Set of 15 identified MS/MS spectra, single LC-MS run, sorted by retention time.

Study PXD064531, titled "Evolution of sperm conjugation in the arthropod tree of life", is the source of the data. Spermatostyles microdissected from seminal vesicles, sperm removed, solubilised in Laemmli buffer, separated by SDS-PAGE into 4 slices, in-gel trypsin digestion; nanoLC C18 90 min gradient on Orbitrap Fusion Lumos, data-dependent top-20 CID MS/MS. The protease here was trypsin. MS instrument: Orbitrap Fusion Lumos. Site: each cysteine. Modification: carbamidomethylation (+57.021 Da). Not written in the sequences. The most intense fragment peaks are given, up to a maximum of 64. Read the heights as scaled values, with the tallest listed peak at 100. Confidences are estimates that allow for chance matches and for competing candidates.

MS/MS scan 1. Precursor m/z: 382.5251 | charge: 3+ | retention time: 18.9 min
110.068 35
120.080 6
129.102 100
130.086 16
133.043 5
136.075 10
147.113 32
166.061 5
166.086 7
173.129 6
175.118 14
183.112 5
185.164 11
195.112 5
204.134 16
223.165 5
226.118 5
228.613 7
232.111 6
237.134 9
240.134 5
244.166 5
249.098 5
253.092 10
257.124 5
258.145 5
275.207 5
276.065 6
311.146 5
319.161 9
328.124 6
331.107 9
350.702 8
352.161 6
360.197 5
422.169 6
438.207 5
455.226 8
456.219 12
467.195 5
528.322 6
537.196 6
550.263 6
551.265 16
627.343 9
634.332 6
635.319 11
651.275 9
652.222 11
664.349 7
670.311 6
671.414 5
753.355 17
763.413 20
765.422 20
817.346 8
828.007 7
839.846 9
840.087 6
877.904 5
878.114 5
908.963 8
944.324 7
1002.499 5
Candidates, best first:
1. TKVM(ox)DVHDGK, near certain
What each peak is:
| m/z | ion |
|---|---|
| 129.10 | y1-H2O |
| 147.11 | y1 |
| 763.41 | b7-CH4SO |
| 753.36 | y7-CH4SO |
| 130.09 | y1-NH3 |
| 204.13 | y2 |
| 456.22 | y4 |
| 319.16 | y3 |
| 817.35 | y7 |
| 228.61 | y4++ |
| 670.31 | y6 |
| 352.16 | DVH internal |
| 438.21 | y4-H2O |

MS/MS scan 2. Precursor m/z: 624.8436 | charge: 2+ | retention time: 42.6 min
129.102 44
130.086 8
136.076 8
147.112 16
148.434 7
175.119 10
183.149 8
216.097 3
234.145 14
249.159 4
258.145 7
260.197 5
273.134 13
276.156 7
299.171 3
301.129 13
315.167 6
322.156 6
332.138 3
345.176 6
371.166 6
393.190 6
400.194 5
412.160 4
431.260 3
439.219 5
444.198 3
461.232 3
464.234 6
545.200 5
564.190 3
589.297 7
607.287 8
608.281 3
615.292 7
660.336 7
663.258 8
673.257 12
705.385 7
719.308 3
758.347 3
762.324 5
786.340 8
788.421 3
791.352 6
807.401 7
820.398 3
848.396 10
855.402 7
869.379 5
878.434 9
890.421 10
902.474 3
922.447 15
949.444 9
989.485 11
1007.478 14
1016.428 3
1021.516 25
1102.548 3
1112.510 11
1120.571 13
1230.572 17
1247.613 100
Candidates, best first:
1. KVVGCSCVVIK, near certain
What each peak is:
| m/z | ion |
|---|---|
| 129.10 | y1-H2O |
| 1021.52 | y9 |
| 147.11 | y1 |
| 922.45 | y8 |
| 989.49 | b9 |
| 890.42 | b8 |
| 848.40 | y7-NH3 |
| 130.09 | y1-NH3 |
| 791.35 | b7 |
| 260.20 | y2 |
Looks chimeric with: HYEDQLTESK (2+), giving y2 234.15, b2 301.13, y4 464.23, b4 545.20, b5 673.26, b6 786.34, y7 820.40, y8 949.44, b8 1016.43, y9 1112.51

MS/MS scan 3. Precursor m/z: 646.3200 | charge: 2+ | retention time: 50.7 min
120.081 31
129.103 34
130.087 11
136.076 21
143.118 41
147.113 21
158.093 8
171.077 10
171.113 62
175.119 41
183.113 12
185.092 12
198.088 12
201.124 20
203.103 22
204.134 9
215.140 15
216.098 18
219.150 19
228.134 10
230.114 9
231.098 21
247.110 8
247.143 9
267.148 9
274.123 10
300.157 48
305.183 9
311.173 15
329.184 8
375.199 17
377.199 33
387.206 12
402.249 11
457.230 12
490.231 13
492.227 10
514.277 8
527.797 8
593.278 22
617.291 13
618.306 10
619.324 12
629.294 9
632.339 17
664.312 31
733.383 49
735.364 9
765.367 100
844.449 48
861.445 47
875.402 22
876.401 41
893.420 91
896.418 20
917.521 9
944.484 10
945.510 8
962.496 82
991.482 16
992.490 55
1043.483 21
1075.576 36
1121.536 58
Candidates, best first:
1. AVEVQTATDMAR, near certain
What each peak is:
| m/z | ion |
|---|---|
| 765.37 | y7 |
| 893.42 | y8 |
| 171.11 | b2 |
| 1121.54 | y10 |
| 992.49 | y9 |
| 300.16 | b3 |
| 876.40 | y8-NH3 |
| 175.12 | y1 |
| 143.12 | a2 |
| 377.20 | y3 |
| 664.31 | y6 |
| 875.40 | y8-H2O |
| 593.28 | y5 |
| 311.17 | VQT-H2O internal |
| 492.23 | y4 |
| 228.13 | VQ internal |
| 230.11 | QT internal |
| 329.18 | VQT internal |
| 158.09 | y1-NH3 |

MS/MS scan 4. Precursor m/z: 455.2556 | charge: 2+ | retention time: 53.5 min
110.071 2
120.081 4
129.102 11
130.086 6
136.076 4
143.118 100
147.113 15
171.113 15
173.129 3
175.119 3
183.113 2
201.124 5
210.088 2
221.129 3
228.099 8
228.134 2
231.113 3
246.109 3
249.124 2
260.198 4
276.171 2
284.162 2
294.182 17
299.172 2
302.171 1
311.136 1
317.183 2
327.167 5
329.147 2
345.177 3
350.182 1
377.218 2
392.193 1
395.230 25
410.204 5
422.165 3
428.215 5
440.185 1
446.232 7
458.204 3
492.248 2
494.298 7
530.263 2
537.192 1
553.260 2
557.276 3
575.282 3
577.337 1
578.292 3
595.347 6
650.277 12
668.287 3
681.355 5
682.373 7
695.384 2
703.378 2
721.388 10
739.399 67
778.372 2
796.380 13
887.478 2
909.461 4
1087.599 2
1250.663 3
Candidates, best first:
1. GIGSTVTFK, near certain
What each peak is:
| m/z | ion |
|---|---|
| 143.12 | a2 |
| 739.40 | y7 |
| 395.23 | y3 |
| 294.18 | y2 |
| 171.11 | b2 |
| 147.11 | y1 |
| 129.10 | y1-H2O |
| 721.39 | y7-H2O |
| 228.10 | GST-H2O internal |
| 494.30 | y4 |
| 682.37 | y6 |
| 595.35 | y5 |
| 130.09 | y1-NH3 |
| 201.12 | TV internal |
| 120.08 | immonium F |
| 173.13 | TV-CO internal |
| 246.11 | GST internal |
| 221.13 | TF-CO internal |
| 345.18 | GSTV internal |
| 231.11 | TF-H2O internal |
| 183.11 | TV-H2O internal |
| 276.17 | y2-H2O |
| 249.12 | TF internal |
| 228.13 | b3 |
| 284.16 | TVT-H2O internal |
| 377.22 | y3-H2O |
| 302.17 | TVT internal |
| 577.34 | y5-H2O |

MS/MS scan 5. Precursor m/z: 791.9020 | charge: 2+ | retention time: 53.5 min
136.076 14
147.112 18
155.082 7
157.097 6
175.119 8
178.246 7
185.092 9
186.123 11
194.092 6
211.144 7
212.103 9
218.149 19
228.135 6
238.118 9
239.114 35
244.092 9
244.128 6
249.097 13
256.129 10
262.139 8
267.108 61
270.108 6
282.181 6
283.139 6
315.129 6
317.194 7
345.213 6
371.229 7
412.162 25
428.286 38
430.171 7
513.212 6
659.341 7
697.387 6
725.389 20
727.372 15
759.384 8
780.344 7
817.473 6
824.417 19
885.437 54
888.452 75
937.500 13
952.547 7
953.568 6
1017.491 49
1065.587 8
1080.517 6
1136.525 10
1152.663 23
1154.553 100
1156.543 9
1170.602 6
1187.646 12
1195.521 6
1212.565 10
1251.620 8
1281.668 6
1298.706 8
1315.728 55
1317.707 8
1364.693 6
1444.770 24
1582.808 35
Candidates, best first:
1. ATETDKLSYADQLK, very likely
What each peak is:
| m/z | ion |
|---|---|
| 824.42 | y7 |
| 147.11 | y1 |
| 136.08 | immonium Y |
| 937.50 | y8 |
| 759.38 | b7 |
| 1065.59 | y9 |
| 155.08 | b2-H2O |
| 371.23 | y3-NH3 |
| 1281.67 | y11 |
| 1080.52 | b10 |

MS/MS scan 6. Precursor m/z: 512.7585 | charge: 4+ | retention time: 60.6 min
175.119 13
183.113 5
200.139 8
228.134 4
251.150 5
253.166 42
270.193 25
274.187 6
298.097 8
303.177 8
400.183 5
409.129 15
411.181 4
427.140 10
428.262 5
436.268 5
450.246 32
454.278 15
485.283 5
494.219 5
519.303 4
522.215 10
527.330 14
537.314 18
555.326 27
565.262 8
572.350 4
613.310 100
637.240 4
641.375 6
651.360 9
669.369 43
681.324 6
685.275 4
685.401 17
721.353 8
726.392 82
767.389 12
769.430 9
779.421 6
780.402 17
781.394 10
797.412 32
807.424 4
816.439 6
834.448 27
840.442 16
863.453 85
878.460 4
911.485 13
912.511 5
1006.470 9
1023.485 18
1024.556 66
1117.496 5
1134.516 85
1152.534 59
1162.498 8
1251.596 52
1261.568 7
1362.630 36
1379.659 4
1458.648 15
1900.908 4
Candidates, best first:
1. IRPSTNQVECHLYFQR, near certain
What each peak is:
| m/z | ion |
|---|---|
| 613.31 | y4 |
| 863.45 | y6 |
| 1134.52 | y8-H2O |
| 726.39 | y5 |
| 1152.53 | y8 |
| 1251.60 | y9 |
| 669.37 | b6 |
| 253.17 | b2-NH3 |
| 1362.63 | y10-NH3 |
| 450.25 | y3 |
| 555.33 | b5 |
| 270.19 | b2 |
| 537.31 | b5-H2O |
| 1023.49 | y7 |
| 780.40 | b7-NH3 |
| 409.13 | ECH-H2O internal |
| 454.28 | b4 |
| 527.33 | a5 |
| 175.12 | y1 |
| 427.14 | ECH internal |
| 651.36 | b6-H2O |
| 200.14 | QV-CO internal |
| 298.10 | CH internal |
| 303.18 | y2 |
| 681.32 | y10-H2O++ |
| 779.42 | b7-H2O |
| 641.38 | a6 |
| 436.27 | b4-H2O |
| 400.18 | PSTN internal |
| 251.15 | HL internal |
| 411.18 | CHL internal |
| 1379.66 | y10 |
| 228.13 | QV internal |

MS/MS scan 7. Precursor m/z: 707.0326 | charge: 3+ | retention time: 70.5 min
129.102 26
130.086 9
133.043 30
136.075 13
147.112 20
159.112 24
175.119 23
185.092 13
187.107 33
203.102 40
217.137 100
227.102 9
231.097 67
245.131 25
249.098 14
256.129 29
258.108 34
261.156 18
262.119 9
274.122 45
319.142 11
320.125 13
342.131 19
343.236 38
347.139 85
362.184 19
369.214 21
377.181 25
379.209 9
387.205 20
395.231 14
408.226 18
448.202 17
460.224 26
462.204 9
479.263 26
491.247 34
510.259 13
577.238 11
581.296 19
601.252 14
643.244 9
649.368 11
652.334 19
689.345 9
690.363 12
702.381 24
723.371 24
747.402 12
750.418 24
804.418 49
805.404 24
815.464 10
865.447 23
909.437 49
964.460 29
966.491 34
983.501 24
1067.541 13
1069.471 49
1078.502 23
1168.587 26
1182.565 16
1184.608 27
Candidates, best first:
1. QHLLSQDLPEDWDAKPVK, very likely
What each peak is:
| m/z | ion |
|---|---|
| 343.24 | y3 |
| 1184.61 | y10 |
| 129.10 | y1-H2O |
| 805.40 | y14-H2O++ |
| 147.11 | y1 |
| 581.30 | b10++ |
| 362.18 | b3-NH3 |
| 249.10 | b2-NH3 |
| 690.36 | b6-NH3 |
| 130.09 | y1-NH3 |
| 379.21 | b3 |

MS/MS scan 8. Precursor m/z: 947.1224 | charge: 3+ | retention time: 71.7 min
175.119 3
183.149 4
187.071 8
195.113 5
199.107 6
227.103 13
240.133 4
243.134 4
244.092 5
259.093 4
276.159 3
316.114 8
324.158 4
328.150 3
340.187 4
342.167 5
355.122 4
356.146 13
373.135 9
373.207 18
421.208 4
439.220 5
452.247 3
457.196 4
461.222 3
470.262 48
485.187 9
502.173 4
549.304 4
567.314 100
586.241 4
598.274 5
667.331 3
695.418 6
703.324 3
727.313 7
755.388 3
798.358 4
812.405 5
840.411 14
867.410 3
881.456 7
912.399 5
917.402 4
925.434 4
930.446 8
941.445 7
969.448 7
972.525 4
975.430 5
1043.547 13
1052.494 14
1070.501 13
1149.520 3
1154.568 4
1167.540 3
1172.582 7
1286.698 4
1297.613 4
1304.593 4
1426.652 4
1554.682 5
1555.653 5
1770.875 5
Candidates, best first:
1. (ac)-SGEGEKPIETPEEELEANYKPPPEK, near certain
What each peak is:
| m/z | ion |
|---|---|
| 567.31 | y5 |
| 470.26 | y4 |
| 373.21 | y3 |
| 1052.49 | b10-H2O |
| 840.41 | b8 |
| 1043.55 | y9 |
| 356.15 | PEE internal |
| 227.10 | PE internal |
| 1070.50 | b10 |
| 373.14 | b4 |
| 485.19 | PEEE internal |
| 187.07 | b2 |
| 316.11 | b3 |
| 727.31 | b7 |
| 969.45 | b9 |
| 1172.58 | y10 |
| 941.45 | precursor-NH3+++ |
| 695.42 | y6 |
| 199.11 | TP internal |
| 244.09 | GEG internal |
| 1554.68 | b14 |
| 195.11 | PP internal |
| 598.27 | PEEEL internal |
| 324.16 | PPE internal |
| 1154.57 | y10-H2O |
| 457.20 | ETPE internal |
| 549.30 | y5-H2O |
| 355.12 | b4-H2O |
| 972.53 | y8 |
| 340.19 | PIE internal |
| 421.21 | PPPE internal |
| 925.43 | b17-H2O++ |
| 243.13 | IE internal |
| 502.17 | b5 |
| 259.09 | EE internal |
| 276.16 | y2 |
| 1167.54 | b11 |
| 328.15 | ETP internal |
| 452.25 | y4-H2O |
| 1149.52 | b11-H2O |
| 667.33 | PIETPE internal |

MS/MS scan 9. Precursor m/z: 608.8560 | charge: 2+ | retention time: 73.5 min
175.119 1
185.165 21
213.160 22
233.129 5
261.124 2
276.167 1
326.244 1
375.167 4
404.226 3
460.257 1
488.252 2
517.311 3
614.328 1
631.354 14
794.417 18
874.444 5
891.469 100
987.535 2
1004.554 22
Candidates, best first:
1. VILPYNIQTR, near certain
What each peak is:
| m/z | ion |
|---|---|
| 891.47 | y7 |
| 1004.55 | y8 |
| 213.16 | b2 |
| 185.17 | a2 |
| 794.42 | y6 |
| 631.35 | y5 |
| 233.13 | PY-CO internal |
| 874.44 | y7-NH3 |
| 375.17 | PYN internal |
| 517.31 | y4 |
| 404.23 | y3 |
| 261.12 | PY internal |
| 488.25 | LPYN internal |
| 987.54 | y8-NH3 |
| 175.12 | y1 |
| 614.33 | y5-NH3 |
| 326.24 | b3 |
| 276.17 | y2 |

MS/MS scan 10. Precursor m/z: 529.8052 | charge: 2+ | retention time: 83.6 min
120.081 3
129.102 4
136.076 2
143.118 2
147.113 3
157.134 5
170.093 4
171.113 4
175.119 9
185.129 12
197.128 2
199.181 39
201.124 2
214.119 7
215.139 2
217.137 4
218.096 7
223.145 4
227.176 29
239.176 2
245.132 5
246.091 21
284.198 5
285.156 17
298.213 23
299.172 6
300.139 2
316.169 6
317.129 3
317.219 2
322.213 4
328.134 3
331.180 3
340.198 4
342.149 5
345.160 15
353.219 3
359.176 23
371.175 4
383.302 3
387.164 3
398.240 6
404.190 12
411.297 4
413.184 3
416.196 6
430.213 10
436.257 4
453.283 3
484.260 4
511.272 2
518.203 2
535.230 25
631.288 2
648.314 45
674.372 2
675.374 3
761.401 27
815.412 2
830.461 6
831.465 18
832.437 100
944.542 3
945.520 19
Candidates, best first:
1. ILAILMGGDR, near certain
What each peak is:
| m/z | ion |
|---|---|
| 832.44 | y8 |
| 648.31 | y6 |
| 199.18 | a2 |
| 227.18 | b2 |
| 761.40 | y7 |
| 535.23 | y5 |
| 359.18 | LMGG internal |
| 298.21 | b3 |
| 246.09 | MGG internal |
| 945.52 | y9 |
| 185.13 | LA internal |
| 404.19 | y4 |
| 175.12 | y1 |
| 157.13 | LA-CO internal |
| 245.13 | LM internal |
| 411.30 | b4 |
| 217.14 | LM-CO internal |
| 383.30 | a4 |
| 387.16 | y4-NH3 |
| 518.20 | y5-NH3 |
| 631.29 | y6-NH3 |
| 815.41 | y8-NH3 |

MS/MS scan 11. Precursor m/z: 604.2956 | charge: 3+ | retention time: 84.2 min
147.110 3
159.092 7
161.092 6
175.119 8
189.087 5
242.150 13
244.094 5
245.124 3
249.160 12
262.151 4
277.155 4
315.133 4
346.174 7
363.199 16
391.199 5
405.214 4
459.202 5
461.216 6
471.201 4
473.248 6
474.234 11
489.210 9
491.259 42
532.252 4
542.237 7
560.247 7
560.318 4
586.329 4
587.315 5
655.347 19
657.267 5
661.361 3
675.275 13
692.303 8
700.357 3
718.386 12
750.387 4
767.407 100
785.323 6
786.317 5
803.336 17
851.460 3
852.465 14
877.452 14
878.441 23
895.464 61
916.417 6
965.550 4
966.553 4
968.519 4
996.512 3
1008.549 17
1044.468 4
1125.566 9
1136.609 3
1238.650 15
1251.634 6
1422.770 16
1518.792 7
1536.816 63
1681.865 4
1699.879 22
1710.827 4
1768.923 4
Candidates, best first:
1. TSGGWADQLQYLQTSR, near certain
What each peak is:
| m/z | ion |
|---|---|
| 767.41 | y6 |
| 895.46 | y7 |
| 491.26 | y4 |
| 878.44 | y7-NH3 |
| 803.34 | b8 |
| 1008.55 | y8 |
| 363.20 | y3 |
| 877.45 | y7-H2O |
| 242.15 | QL internal |
| 675.28 | b7 |
| 249.16 | YL-CO internal |
| 474.23 | y4-NH3 |
| 489.21 | b5 |
| 175.12 | y1 |
| 560.25 | b6 |
| 159.09 | immonium W |
| 542.24 | b6-H2O |
| 346.17 | y3-NH3 |
| 461.22 | a5 |
| 1251.63 | y10 |
| 161.09 | a2 |
| 785.32 | b8-H2O |
| 473.25 | y4-H2O |
| 916.42 | b9 |
| 189.09 | b2 |
| 587.32 | y5-NH3 |
| 244.09 | DQ internal |
| 657.27 | b7-H2O |
| 1044.47 | b10 |
| 586.33 | y5-H2O |
| 471.20 | b5-H2O |
| 262.15 | y2 |
| 532.25 | a6 |
| 277.16 | YL internal |
| 315.13 | ADQ internal |
| 405.21 | LQY internal |
| 1136.61 | y9 |
| 245.12 | y2-NH3 |

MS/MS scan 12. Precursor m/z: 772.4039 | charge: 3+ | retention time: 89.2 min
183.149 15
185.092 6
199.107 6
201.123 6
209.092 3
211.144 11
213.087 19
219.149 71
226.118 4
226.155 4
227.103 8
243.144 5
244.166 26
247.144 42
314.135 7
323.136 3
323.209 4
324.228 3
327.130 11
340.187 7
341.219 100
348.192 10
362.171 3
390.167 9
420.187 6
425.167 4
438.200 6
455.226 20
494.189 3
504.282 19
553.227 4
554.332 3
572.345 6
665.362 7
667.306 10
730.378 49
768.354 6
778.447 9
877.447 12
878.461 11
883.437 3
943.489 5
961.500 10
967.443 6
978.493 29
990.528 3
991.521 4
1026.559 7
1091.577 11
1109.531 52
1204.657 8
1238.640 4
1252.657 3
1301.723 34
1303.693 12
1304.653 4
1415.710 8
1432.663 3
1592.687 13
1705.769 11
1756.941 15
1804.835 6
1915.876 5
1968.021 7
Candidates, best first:
1. FVTPDPDNKPLITFPEYPPK, near certain
What each peak is:
| m/z | ion |
|---|---|
| 341.22 | y3 |
| 219.15 | a2 |
| 730.38 | y6 |
| 247.14 | b2 |
| 1301.72 | y11 |
| 978.49 | y8 |
| 244.17 | y2 |
| 455.23 | PDNK internal |
| 504.28 | y4 |
| 213.09 | PD internal |
| 183.15 | PL-CO internal |
| 877.45 | y7 |
| 327.13 | PDN internal |
| 211.14 | PL internal |
| 1091.58 | y9 |
| 667.31 | PDPDNK internal |
| 348.19 | b3 |
| 390.17 | PEY internal |
| 227.10 | PE internal |
| 1204.66 | y10 |
| 1968.02 | y17 |
| 314.14 | TPD internal |
| 665.36 | PDNKPL internal |
| 185.09 | PD-CO internal |
| 201.12 | VT internal |
| 572.35 | PLITF internal |
| 199.11 | TP internal |
| 243.14 | NK internal |
| 323.21 | y3-H2O |
| 425.17 | PDPD internal |
| 226.16 | y2-H2O |
| 324.23 | PLI internal |
| 209.09 | PE-H2O internal |

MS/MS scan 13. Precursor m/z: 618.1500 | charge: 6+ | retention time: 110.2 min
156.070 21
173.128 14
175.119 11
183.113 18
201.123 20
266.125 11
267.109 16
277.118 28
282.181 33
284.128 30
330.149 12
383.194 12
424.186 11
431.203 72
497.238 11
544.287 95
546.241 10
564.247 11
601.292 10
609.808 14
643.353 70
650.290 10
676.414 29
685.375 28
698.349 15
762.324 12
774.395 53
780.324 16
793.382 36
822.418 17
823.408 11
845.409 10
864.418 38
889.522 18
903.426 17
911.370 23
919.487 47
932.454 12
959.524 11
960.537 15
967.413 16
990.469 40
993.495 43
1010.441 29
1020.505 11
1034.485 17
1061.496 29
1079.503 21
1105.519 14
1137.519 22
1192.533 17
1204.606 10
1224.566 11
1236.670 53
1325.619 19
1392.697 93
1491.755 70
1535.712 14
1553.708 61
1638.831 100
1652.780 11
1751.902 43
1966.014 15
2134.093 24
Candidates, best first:
1. FEFPEVGDQGHTIIPADVIFVTEDKPHPIYHR, very likely
What each peak is:
| m/z | ion |
|---|---|
| 1638.83 | y13 |
| 1392.70 | y11 |
| 1491.76 | y12 |
| 1553.71 | b14-NH3 |
| 919.49 | y7 |
| 1751.90 | y14 |
| 282.18 | IPA internal |
| 685.38 | y5 |
| 277.12 | b2 |
| 2134.09 | y18 |
| 1966.01 | y16 |
| 383.19 | PEVG internal |
| 175.12 | y1 |
| 424.19 | b3 |

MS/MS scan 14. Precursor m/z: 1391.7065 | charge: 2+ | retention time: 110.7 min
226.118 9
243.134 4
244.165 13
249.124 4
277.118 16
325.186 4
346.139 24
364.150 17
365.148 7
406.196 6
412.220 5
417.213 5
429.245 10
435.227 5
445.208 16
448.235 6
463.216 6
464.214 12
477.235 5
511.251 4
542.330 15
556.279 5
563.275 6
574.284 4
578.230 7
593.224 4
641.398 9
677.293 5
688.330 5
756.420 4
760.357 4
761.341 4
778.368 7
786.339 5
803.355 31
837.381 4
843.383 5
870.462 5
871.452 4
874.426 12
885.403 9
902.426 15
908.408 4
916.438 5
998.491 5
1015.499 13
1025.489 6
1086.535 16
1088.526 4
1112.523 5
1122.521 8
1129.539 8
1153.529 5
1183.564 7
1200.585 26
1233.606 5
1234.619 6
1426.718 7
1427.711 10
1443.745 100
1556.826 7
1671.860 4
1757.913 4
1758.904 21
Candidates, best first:
1. FESVVSYNVSNIPLFSENDVLNAPK, near certain
What each peak is:
| m/z | ion |
|---|---|
| 1443.75 | y13 |
| 346.14 | b3-H2O |
| 364.15 | b3 |
| 277.12 | b2 |
| 1086.54 | y10 |
| 445.21 | b4-H2O |
| 542.33 | y5 |
| 244.17 | y2 |
| 464.21 | VSYN internal |
| 429.25 | y4 |
| 1427.71 | y13-NH3 isotope |
| 641.40 | y6 |
| 1426.72 | y13-NH3 |
| 1556.83 | y14 |
| 365.15 | SYN internal |
| 1234.62 | y11 isotope |
| 463.22 | b4 |
| 1025.49 | b9 |
| 477.24 | LFSE internal |
| 688.33 | PLFSEN internal |
| 1112.52 | b10 |
| 1233.61 | y11 |
| 412.22 | y4-NH3 |
| 870.46 | y8 |
| 574.28 | PLFSE internal |
| 908.41 | b8-H2O |
| 325.19 | NIP internal |
| 1757.91 | y16 |
| 249.12 | a2 |
| 756.42 | y7 |

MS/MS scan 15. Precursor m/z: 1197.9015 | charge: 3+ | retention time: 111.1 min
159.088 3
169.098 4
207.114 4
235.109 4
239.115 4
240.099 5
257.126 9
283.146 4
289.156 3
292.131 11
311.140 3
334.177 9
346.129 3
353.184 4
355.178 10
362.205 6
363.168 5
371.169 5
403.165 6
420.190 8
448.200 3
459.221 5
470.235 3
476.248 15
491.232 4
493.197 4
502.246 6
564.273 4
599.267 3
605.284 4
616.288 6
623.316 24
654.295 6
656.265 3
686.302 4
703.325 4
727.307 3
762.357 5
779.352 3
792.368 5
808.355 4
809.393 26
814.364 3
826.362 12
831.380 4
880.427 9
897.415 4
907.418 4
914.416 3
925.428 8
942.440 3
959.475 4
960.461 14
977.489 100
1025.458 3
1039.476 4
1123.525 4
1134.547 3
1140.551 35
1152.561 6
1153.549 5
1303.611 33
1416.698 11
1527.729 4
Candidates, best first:
1. VAYFTEDVNLNQQYAYQQIYYPAWFNSQK, near certain
What each peak is:
| m/z | ion |
|---|---|
| 977.49 | y8 |
| 1140.55 | y9 |
| 1303.61 | y10 |
| 809.39 | y6 |
| 623.32 | y5 |
| 476.25 | y4 |
| 960.46 | y8-NH3 |
| 826.36 | b7 |
| 1416.70 | y11 |
| 292.13 | QY internal |
| 355.18 | PAW internal |
| 334.18 | b3 |
| 257.13 | QQ internal |
| 880.43 | y7 |
| 420.19 | QQY internal |
| 925.43 | b8 |
| 1152.56 | b10 |
| 362.21 | y3 |
| 502.25 | PAWF internal |
| 616.29 | PAWFN internal |
| 363.17 | QYA internal |
| 792.37 | y6-NH3 |
| 371.17 | NQQ internal |
| 459.22 | y4-NH3 |
| 808.36 | b7-H2O |
| 1039.48 | b9 |
| 235.11 | AY internal |
| 1123.53 | y9-NH3 |
| 283.15 | YF-CO internal |
| 1527.73 | y12-NH3 |
| 703.33 | PAWFNS internal |
| 907.42 | b8-H2O |
| 493.20 | FTED internal |
| 959.48 | y8-H2O |
| 169.10 | PA internal |
| 207.11 | AY-CO internal |
| 1134.55 | b10-H2O |
| 311.14 | YF internal |
| 470.24 | NLNQ internal |
| 448.20 | WFN internal |